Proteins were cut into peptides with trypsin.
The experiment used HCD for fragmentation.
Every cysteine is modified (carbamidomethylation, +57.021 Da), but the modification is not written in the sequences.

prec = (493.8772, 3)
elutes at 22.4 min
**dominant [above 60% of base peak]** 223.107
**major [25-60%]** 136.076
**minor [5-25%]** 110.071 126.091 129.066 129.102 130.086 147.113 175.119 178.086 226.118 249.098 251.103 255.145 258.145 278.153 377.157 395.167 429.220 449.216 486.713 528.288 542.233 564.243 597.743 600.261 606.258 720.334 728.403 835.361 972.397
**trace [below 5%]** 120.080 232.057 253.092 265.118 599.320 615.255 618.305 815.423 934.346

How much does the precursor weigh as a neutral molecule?
1478.610 Da, which is the difference m/z − 1.00728 multiplied by 3.

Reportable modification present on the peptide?
Yes (deamidation on N6).

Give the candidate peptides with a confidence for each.
SYEQHN[Deamidated]GVDGNMK - 99%

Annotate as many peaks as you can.
110.071 imm H, 129.102 y1-H2O+, 130.086 y1-NH3+, 136.076 imm Y, 147.113 y1+, 223.107 a2+, 251.103 b2+, 253.092 HN[Deamidated] internal, 278.153 y2+, 377.157 EQH-H2O internal, 395.167 EQH internal, 449.216 y4+, 486.713 y9++, 542.233 y10-NH3++, 564.243 y5+, 606.258 y11-H2O++, 720.334 y7+, 835.361 y8+

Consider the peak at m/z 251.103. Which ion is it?
The ion b2+ gives the peak at m/z 251.103; it corresponds to the first 2 residues (SY), charge 1+.

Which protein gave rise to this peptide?
Metastasis-associated protein MTA1 (MTA1, Q13330), residues 584 to 596.

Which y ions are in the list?
y1, y2, y4, y5, y7, y8 and y9.